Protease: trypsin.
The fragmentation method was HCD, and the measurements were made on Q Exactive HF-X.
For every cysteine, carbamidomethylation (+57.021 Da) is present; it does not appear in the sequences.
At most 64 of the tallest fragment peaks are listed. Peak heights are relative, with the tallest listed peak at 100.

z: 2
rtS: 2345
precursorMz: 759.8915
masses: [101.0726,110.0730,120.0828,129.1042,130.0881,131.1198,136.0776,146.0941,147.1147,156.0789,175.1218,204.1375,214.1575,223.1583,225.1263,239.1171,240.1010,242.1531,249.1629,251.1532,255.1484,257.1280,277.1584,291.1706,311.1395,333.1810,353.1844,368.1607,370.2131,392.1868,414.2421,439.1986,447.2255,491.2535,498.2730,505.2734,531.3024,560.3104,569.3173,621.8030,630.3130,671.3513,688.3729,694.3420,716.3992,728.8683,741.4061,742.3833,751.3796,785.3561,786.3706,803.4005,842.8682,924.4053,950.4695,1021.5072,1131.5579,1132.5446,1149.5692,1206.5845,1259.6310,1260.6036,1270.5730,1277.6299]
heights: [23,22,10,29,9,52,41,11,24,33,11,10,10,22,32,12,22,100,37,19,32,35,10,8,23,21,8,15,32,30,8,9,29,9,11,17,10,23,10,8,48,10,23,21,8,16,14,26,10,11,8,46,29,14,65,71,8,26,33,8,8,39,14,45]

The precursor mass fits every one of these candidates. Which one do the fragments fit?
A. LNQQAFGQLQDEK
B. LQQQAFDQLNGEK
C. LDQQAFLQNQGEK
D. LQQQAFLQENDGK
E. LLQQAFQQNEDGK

B = LQQQAFDQLNGEK. b and y ions with a match: 1 for A, 13 for B, 2 for C, 10 for D and 2 for E.

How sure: 0.99
Fragment annotation: immonium Q = 101.0726; immonium F = 120.0828; y1-H2O = 129.1042; y1-NH3 = 130.0881; y1 = 147.1147; a2 = 214.1575; b2-NH3 = 225.1263; b2 = 242.1531; internal QQ = 257.1280; y3 = 333.1810; b3-NH3 = 353.1844; b3 = 370.2131; y4 = 447.2255; b4 = 498.2730; y5 = 560.3104; b5 = 569.3173; y11-H2O 2+ = 630.3130; y6-NH3 = 671.3513; y6 = 688.3729; y12-H2O 2+ = 694.3420; parent-NH3 2+ = 751.3796; y7-NH3 = 786.3706; y7 = 803.4005; y8 = 950.4695; y9 = 1021.5072; y10-H2O = 1131.5579; y10-NH3 = 1132.5446; y10 = 1149.5692; y11-NH3 = 1260.6036; y11 = 1277.6299